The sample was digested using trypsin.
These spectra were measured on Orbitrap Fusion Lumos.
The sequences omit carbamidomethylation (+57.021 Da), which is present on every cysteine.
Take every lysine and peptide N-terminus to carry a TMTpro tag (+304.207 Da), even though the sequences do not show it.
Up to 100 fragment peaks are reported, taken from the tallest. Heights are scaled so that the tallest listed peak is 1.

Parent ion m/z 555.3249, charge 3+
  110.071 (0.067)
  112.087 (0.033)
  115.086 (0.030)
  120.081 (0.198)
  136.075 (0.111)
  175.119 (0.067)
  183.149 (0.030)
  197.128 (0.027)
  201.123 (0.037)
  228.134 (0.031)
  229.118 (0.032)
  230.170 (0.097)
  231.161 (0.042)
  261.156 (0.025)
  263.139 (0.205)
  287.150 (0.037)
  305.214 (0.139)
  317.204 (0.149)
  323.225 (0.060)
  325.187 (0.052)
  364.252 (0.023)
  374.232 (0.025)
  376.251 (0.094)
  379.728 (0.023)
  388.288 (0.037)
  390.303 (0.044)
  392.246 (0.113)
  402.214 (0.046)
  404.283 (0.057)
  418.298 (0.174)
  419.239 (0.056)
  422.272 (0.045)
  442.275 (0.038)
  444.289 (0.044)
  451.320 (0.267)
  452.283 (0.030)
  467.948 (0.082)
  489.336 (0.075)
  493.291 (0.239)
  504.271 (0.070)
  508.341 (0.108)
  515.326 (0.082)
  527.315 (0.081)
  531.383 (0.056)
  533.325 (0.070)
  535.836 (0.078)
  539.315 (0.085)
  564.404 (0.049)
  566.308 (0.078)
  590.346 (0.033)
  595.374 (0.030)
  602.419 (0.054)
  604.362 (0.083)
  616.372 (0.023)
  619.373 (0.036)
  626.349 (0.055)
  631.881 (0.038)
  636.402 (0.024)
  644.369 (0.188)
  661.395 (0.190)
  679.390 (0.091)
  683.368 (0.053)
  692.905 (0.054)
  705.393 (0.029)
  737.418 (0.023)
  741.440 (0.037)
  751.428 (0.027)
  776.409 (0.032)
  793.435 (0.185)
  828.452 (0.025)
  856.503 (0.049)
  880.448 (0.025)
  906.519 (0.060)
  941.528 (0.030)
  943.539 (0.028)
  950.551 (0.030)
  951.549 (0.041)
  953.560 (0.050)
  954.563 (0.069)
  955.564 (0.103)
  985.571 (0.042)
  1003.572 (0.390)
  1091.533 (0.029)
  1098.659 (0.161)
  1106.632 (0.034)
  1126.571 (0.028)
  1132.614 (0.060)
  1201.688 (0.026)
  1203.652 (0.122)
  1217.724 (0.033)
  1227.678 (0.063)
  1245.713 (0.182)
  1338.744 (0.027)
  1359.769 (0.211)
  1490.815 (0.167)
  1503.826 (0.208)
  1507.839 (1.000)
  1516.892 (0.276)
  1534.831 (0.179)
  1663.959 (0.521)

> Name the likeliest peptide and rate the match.
RAEPLNLFRPF
Match confidence: 0.99

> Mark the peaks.
112.087 [immonium R-NH3], 120.081 [immonium F], 231.161 [b1++], 263.139 [y2], 305.214 [whole tag], 325.187 [PLN internal], 379.728 [b4++], 402.214 [y3-NH3], 419.239 [y3], 493.291 [b6++], 515.326 [b2-NH3], 566.308 [y4], 644.369 [b3-NH3], 661.395 [b3], 679.390 [y5], 692.905 [b9-NH3++], 741.440 [PLNLFR internal], 776.409 [y6-NH3], 793.435 [y6], 906.519 [y7], 985.571 [b6], 1003.572 [y8], 1098.659 [b7], 1132.614 [y9], 1203.652 [y10], 1663.959 [p]

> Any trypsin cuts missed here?
Uncut after R1; total 1.

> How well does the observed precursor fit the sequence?
Compared with the calculated m/z (555.3250), the error amounts to -0.1 ppm.

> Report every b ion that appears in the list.
b1, b3, b4, b6 and b7.